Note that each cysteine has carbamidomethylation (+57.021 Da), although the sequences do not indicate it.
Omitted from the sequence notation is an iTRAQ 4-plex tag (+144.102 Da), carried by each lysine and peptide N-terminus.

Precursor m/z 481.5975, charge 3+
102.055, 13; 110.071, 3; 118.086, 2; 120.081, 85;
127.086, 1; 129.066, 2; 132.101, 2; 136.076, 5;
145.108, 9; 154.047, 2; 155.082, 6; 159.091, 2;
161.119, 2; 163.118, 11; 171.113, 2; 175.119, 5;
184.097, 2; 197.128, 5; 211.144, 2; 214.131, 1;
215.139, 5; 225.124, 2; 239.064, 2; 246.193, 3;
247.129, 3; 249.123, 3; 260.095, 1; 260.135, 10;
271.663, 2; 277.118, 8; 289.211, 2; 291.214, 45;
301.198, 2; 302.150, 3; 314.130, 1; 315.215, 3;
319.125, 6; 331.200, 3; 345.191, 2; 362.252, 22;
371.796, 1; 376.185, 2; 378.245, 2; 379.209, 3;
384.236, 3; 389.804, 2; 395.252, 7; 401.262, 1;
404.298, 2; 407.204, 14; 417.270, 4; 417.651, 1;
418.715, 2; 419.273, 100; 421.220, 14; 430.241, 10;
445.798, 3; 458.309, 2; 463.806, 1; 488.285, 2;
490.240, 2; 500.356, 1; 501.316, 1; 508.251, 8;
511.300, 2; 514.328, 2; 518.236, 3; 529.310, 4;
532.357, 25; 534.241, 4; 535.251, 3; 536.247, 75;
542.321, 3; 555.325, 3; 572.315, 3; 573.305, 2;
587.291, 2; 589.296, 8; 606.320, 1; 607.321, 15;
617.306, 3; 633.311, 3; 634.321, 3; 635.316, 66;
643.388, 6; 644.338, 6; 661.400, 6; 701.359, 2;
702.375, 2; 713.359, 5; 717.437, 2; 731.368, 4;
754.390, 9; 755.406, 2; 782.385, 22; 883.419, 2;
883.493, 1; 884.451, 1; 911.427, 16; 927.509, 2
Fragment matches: 291.21 (y1), 362.25 (y2), 419.27 (y3), 532.36 (y4), 661.40 (y5), 331.20 (y5^2), 260.14 (b1), 407.20 (b2), 536.25 (b3), 635.32 (b4), 782.39 (b5), 911.43 (b6), 401.26 (y3-H2O), 643.39 (y5-H2O), 518.24 (b3-H2O), 617.31 (b4-H2O), 379.21 (a2), 508.25 (a3), 607.32 (a4), 754.39 (a5), 129.07 (internal GA), 171.11 (internal IG), 249.12 (internal FE-CO), 277.12 (internal FE), 376.19 (internal FEV), 102.06 (imm(E)), 120.08 (imm(F)), 145.11 (tag ion)
Best hit: N[+0.9840]FEVFEIGAK
How sure: almost certain
Precursor error: +0.7 ppm; Intensity explained: 72%; Backbone bonds with an ion: 9 of 9; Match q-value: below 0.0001; Measured neutral mass: 1441.771 Da; Residues whose order the peaks leave open: none

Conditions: Sample source (organism): Mus musculus. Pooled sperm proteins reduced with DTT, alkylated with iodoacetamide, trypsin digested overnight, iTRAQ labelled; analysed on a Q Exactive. Recorded for this sample: material: sperm; itraq mix: Cmtm4 knockout and wild type. Enzyme: trypsin. The instrument used was Q Exactive.